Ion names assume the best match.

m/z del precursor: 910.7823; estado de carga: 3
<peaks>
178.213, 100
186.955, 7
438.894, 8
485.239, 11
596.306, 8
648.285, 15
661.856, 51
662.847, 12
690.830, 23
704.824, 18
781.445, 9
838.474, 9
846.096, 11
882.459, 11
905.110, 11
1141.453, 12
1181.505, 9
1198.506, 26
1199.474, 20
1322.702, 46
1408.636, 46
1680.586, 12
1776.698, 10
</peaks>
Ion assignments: no assignments
Best candidate: none found
Neutral mass: 2729.325 Da

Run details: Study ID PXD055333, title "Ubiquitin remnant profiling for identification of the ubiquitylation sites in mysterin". The sample was sourced from Homo sapiens. The enzyme used for digestion was trypsin. The fragmentation method was HCD, and the measurements were made on Orbitrap Fusion Lumos.